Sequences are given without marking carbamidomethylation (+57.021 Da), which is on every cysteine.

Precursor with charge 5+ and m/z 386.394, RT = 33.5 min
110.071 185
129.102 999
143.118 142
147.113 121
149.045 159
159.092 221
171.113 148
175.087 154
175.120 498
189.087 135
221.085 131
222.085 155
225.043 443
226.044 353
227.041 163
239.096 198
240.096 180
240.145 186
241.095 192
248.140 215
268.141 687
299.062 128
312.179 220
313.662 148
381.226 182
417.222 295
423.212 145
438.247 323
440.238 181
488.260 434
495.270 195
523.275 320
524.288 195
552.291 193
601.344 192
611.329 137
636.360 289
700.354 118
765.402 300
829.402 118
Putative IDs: {"QRLGGGSEDAKEIM[+15.9949]QHR": "90%"}
Modifications: oxidation on M14
Formula: C77H130N28O28S
Theoretical neutral mass: 1926.9330 Da
Matched intensity: 43%
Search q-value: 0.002
Protein: RAC-alpha serine/threonine-protein kinase (AKT1, P31749)
Protein positions: 390-406
Fragment annotation: 110.071 = immonium H; 175.120 = y1+; 248.140 = b5-NH3++; 268.141 = b2-NH3+; 312.179 = y2+; 381.226 = b3-NH3+; 423.212 = y3-NH3+; 438.247 = b4-NH3+; 440.238 = y3+; 495.270 = b5-NH3+; 523.275 = y4-CH4SO+; 552.291 = b6-NH3+; 636.360 = y5-CH4SO+; 700.354 = y5+; 765.402 = y6-CH4SO+; 829.402 = y6+

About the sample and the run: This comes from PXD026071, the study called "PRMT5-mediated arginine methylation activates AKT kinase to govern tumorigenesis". Source species: Homo sapiens. Conditions of this sample: strain: HEK293T; material: cells; genotype: HA-AKT1 overexpression; time: 48 h post transfection; extract: HA immunoprecipitation, AKT1 gel band. Peptides were produced with trypsin as the protease. MS/MS on Orbitrap Fusion Lumos, fragmentation by HCD.